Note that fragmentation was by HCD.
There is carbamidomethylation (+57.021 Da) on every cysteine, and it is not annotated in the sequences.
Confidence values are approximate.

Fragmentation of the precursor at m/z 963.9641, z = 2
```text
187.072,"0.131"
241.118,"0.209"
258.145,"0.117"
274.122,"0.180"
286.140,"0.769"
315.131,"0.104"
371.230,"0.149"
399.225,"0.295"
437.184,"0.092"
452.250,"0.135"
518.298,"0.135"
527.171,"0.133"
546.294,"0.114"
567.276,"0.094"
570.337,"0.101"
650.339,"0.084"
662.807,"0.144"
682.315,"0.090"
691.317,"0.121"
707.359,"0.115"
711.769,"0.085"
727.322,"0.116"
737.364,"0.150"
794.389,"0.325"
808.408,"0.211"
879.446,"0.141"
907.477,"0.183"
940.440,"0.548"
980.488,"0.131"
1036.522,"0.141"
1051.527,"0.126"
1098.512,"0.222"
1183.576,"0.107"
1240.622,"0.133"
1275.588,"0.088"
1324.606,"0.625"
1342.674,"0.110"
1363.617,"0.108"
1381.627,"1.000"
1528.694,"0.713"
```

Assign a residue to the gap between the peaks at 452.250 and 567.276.
The step is 115.026; aspartate (D) has residue mass 115.027 and matches it.

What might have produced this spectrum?
N[Deamidated]AVIFGPEGTPFEDGTFK - confident, 99%

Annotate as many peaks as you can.
* 452.250 = y4
* 567.276 = y5
* 940.440 = y8
* 1098.512 = y10
* 1324.606 = y12
* 662.807 = y12++
* 1381.627 = y13
* 691.317 = y13++
* 1528.694 = y14
* 187.072 = b2
* 286.140 = b3
* 399.225 = b4
* 546.294 = b5
* 1363.617 = y13-H2O
* 682.315 = y13-H2O++
* 258.145 = a3
* 371.230 = a4
* 518.298 = a5

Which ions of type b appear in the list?
b2, b3, b4 and b5.

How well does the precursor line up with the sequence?
Compared with the calculated m/z (963.9596), the error amounts to +4.6 ppm.

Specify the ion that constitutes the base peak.
m/z 1381.627 is identified as y13, representing the last 13 residues (GPEGTPFEDGTFK), charge 1+.

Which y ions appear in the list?
y4, y5, y8, y10, y12, y13 and y14.